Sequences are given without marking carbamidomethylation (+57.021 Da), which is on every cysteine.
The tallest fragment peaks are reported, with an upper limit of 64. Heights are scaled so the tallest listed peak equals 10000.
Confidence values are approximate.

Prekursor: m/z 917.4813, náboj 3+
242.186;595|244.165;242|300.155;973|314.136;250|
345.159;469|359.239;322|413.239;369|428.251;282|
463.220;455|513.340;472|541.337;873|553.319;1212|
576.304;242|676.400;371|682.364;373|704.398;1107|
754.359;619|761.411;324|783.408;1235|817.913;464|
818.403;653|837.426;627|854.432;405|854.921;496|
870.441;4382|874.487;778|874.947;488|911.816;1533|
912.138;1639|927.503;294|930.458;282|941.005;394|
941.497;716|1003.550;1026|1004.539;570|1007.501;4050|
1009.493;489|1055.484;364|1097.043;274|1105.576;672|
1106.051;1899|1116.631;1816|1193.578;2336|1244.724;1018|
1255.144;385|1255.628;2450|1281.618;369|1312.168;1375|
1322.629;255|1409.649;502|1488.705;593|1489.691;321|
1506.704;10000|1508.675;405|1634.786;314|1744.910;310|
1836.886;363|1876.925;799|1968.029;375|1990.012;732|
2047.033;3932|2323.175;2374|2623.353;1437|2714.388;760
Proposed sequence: KLGELYGLELKPSEWHSTEGHALR
Assignment confidence: 99%
Modified residues: none
Theoretical neutral mass: 2749.4188 Da
Intensity explained: 71%
Precursor neutral mass: 2749.422 Da
Order not shown by the fragments: K1-L2, G3-E4, G20-H21, A22-R24
Peak annotations: 359.239 -> y3 +ALR, 553.319 -> y5 +GH, 682.364 -> y6 +E, 783.408 -> y7 +T, 870.441 -> y8 +S, 1007.501 -> y9 +H, 1193.578 -> y10 +W, 1322.629 -> y11 +E, 1409.649 -> y12 +S, 1506.704 -> y13 +P, 1634.786 -> y14 +K, 817.913 -> y14(2+), 1876.925 -> y16 +EL, 1990.012 -> y17 +L, 2047.033 -> y18 +G, 2323.175 -> y20 +LY, 242.186 -> b2 +KL, 428.251 -> b4 +GE, 541.337 -> b5 +L, 704.398 -> b6 +Y, 761.411 -> b7 +G, 1003.550 -> b9 +LE, 1116.631 -> b10 +L, 1244.724 -> b11 +K, 941.005 -> b16(2+), 1968.029 -> b17 +S, 1488.705 -> y13-18, 1489.691 -> y13-17, 930.458 -> y16-17(2+), 1097.043 -> y19-17(2+), 513.340 -> a5, 676.400 -> a6, 911.816 -> prec-17(3+), 300.155 -> int LGE, 314.136 -> int PSE, 413.239 -> int LGEL, 463.220 -> int GELY

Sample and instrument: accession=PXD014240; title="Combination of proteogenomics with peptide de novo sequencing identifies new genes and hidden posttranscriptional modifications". In terms of species, the sample is from Sordaria macrospora. Conditions of this sample: strain: R19027 (wild type); genotype: wild type; genome: PRJNA391581; material: mycelium; time: 7 days; medium: BMM liquid medium; method: trypsin digestion, pH 8. Protein cleavage by trypsin.